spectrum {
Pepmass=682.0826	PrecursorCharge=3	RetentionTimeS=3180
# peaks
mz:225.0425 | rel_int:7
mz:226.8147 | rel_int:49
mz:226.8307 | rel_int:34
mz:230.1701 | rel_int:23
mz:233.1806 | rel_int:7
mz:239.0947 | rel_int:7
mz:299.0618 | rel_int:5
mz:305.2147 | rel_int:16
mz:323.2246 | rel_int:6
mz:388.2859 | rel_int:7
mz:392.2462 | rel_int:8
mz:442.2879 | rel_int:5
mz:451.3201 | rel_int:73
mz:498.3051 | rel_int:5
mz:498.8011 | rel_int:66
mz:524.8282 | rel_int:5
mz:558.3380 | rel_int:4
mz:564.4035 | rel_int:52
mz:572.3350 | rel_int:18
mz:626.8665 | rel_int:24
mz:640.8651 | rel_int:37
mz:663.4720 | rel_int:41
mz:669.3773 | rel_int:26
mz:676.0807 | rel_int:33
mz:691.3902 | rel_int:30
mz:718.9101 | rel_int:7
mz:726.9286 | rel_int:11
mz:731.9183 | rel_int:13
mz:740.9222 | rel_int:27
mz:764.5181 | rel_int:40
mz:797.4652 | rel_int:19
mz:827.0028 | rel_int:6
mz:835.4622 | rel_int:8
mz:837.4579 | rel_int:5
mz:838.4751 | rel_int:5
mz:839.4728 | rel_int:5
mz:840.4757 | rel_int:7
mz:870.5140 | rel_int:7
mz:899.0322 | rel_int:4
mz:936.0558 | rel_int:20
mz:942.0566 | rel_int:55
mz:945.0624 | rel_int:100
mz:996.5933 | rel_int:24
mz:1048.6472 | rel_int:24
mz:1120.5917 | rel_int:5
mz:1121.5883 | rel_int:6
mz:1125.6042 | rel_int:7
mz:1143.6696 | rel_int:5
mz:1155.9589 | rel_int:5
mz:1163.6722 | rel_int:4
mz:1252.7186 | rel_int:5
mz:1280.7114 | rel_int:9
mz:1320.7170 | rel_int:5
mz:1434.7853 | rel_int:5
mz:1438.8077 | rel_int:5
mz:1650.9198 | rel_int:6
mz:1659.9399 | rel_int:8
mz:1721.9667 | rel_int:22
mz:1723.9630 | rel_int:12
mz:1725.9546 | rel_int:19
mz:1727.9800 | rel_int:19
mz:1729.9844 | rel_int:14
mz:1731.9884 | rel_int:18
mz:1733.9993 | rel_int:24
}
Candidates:
  [TMTpro]-SGK[TMTpro]DFHTVIK[TMTpro]: near certain
Mods: a TMTpro tag on the N-terminus, a TMTpro tag on K3 and a TMTpro tag on K10
Precursor mass error: -1.9 ppm
Explained intensity: 46%
Backbone bonds with an ion: 8 of 9
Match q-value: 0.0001
Protein: Probable transaldolase (tal, Q6MRM6)
Position in protein: 35-44
Order not shown by the fragments: G2-K3
Explained peaks: 305.2147 cleaved tag, 392.2462 b1+, 442.2879 y5-H2O++, 451.3201 y1+, 498.8011 b4++, 524.8282 y6++, 564.4035 y2+, 572.3350 b5++, 640.8651 b6++, 663.4720 y3+, 676.0807 precursor-H2O+++, 691.3902 b7++, 731.9183 b8-H2O++, 740.9222 b8++, 764.5181 y4+, 797.4652 b9++, 827.0028 y9++, 996.5933 b4+, 1048.6472 y6+, 1143.6696 b5+, 1163.6722 y7+

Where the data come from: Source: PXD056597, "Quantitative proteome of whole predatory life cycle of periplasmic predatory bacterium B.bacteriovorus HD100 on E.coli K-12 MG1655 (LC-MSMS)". The sample was prepared from Bdellovibrio bacteriovorus HD100. The sample: strain: HD100 and K-12 MG1655; material: cell pellet; genotype: wild type; medium: Ca/HEPES buffer. Digestion: trypsin. Instrument = Orbitrap Fusion Lumos.